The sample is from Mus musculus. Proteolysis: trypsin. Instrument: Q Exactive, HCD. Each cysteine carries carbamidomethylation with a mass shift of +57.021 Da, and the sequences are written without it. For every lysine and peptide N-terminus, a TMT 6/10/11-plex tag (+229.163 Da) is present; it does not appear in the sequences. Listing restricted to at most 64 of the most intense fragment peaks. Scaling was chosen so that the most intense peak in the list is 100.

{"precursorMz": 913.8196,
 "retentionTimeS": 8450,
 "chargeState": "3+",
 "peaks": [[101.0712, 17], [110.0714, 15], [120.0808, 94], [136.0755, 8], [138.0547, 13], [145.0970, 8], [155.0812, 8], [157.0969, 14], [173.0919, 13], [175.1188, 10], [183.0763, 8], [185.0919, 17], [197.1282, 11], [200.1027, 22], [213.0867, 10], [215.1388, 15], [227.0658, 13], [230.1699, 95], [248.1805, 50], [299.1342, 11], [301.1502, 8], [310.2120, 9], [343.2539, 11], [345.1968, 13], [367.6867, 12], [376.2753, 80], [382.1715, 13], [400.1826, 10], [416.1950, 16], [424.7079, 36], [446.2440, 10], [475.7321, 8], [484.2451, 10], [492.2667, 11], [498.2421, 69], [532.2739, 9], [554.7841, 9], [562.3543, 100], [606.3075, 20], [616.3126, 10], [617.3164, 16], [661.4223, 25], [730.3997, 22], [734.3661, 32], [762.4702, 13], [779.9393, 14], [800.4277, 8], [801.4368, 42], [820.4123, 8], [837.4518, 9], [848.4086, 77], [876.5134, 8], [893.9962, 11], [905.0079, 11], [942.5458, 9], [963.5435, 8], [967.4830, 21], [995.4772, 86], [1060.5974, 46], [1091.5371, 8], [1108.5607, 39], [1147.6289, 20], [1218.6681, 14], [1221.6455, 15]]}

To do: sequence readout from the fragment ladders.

The neutral mass of the precursor (m/z 913.8196, 3+) is 2738.437 Da.

Series: y; read from: C-terminus; start: water plus a proton (19.018):
y1 376.2753: +357.2575 = K(+229.16)
y2 562.3543: +186.0790 = W
y3 661.4223: +99.0680 = V
y4 762.4702: +101.0479 = T
y5 876.5134: +114.0432 = N
y6 963.5435: +87.0301 = S
y7 1060.5974: +97.0539 = P
y8 1147.6289: +87.0315 = S
y9 1218.6681: +71.0392 = A
MH+ exceeds the last y ion by 1520.78, corresponding to a stretch of undetermined residues

Series: b; read from: N-terminus; start: a proton (1.007):
b1 345.1968: +344.1895 = D with the terminal +229.16
b2 492.2667: +147.0699 = F
b3 606.3075: +114.0408 = N
b4 734.3661: +128.0586 = Q
b5 848.4086: +114.0425 = N
b6 995.4772: +147.0686 = F
b7 1108.5607: +113.0835 = L/I
b8 1221.6455: +113.0848 = L/I

Between the cleavages of b 1221.6455 and y 1218.6681, by the precursor mass: 300.14 = maybe H + Y, or N + W; order not shown

From these steps alone: DFNQNFLL[300.14 Da]ASPSNTVWK. L stands for leucine or isoleucine, which have the same mass.

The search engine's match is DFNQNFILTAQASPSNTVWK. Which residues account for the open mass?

- TAQ: calculated 300.143, observed 300.14
The whole peptide comes to 2738.443 Da, against 2738.437 measured.

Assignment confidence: 99%
Peak annotations: 101.0712 is Q immonium, 120.0808 is F immonium, 145.0970 is int. TA-28, 155.0812 is int. TA-18, 157.0969 is int. SP-28, 173.0919 is int. TA, 185.0919 is int. SP, 197.1282 is int. LT-18, 200.1027 is int. AQ, 215.1388 is int. LT, 230.1699 is tag ion, 299.1342 is int. PSN, 301.1502 is int. TAQ, 345.1968 is b1, 376.2753 is y1, 400.1826 is int. PSNT, 492.2667 is b2, 562.3543 is y2, 606.3075 is b3, 661.4223 is y3, 734.3661 is b4, 762.4702 is y4, 820.4123 is a5, 848.4086 is b5, 876.5134 is y5, 963.5435 is y6, 967.4830 is a6, 995.4772 is b6, 1060.5974 is y7, 1091.5371 is b7-17, 1108.5607 is b7, 1147.6289 is y8, 1218.6681 is y9, 1221.6455 is b8